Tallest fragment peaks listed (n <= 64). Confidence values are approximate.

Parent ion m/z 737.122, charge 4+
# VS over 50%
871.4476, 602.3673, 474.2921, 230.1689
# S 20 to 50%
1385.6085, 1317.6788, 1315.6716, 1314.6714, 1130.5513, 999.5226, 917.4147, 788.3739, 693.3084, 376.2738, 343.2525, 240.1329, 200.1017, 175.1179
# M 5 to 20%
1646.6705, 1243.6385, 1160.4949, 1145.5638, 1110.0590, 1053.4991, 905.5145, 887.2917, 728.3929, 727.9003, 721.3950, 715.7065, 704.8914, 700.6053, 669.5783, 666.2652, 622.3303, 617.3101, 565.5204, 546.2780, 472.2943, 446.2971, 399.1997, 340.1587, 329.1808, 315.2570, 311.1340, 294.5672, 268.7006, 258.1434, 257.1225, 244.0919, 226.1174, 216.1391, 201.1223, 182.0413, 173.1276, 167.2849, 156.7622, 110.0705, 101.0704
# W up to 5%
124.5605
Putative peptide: LSGAQAQALGLVNHTVPQNEEGNAAYHR
Match confidence: 0.90
Mods: none
Explained intensity: 28%
From protein: Enoyl-CoA hydratase domain containing 2 (ECHDC2, A0ABI7ZC36)
Taxon: Felis catus
Observed mass: 2944.459 Da
Stretches of unproven order: L1-S2, Q5-Q7, A8-L9, G10-V16, P17-Q18, N19-E20, G22-N23, A25-H27
What each peak is: 175.1179 y1; 546.2780 y4; 617.3101 y5; 788.3739 y7; 917.4147 y8; 1160.4949 y10; 1385.6085 y12; 693.3084 y12^2+; 1053.4991 y19^2+; 1145.5638 y21^2+; 201.1223 b2; 258.1434 b3; 329.1808 b4; 240.1329 b3-H2O; 173.1276 a2; 257.1225 internal-GAQ; 340.1587 internal-PQN; 101.0704 imm(Q); 110.0705 imm(H)

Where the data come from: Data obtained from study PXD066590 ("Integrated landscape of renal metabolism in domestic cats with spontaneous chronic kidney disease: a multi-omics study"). Taxon: Felis catus. Sample details: material: kidney cortex. Cleaved with trypsin. Instrument for these spectra: Orbitrap Fusion Lumos.